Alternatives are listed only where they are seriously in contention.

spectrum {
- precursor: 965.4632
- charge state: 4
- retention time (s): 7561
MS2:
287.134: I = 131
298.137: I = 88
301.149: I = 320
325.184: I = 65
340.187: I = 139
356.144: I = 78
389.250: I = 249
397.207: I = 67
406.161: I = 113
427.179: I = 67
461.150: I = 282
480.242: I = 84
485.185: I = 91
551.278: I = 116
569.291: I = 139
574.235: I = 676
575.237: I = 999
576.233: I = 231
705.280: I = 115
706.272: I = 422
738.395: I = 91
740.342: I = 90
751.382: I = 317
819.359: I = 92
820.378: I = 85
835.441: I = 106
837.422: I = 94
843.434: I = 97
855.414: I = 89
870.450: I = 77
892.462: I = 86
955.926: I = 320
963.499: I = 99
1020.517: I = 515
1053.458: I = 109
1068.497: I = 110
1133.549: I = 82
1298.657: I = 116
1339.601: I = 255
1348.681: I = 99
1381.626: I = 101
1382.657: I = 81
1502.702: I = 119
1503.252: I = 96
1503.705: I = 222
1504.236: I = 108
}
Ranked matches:
- GTGAPELGTAPEEELAALQLGPTHHEC(+57.02)EAGPPHDTLR (confidence 90%)
Chemical formula: C164H256N48O58S | Mass error: -1.1 ppm | Share of listed intensity explained: 32% | Neutral mass: 3857.824 Da
Explained peaks:
955.926,y17^2+
1339.601,b14
389.250,y3
1503.705,b30-18^2+
340.187,int(PEL)
569.291,int(PELGTA)
287.134,b4
1502.702,y27^2+
835.441,y7
1381.626,y12
963.499,y9
819.359,y14-18^2+
738.395,y6
485.185,int(PEEE)
855.414,b10
298.137,int(APE)
892.462,y8
356.144,int(PEE)
397.207,int(PELG)
427.179,int(APEE)

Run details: Organism(s): Mus musculus. Sample conditions: material: whole brain lysate immunoprecipitate; treatment: anti-Gαo IP, GDP; dose: 100 µM nucleotide; extract: gel plug in-gel tryptic digest. The proteins had been digested by trypsin. Acquisition instrument: Q Exactive Plus.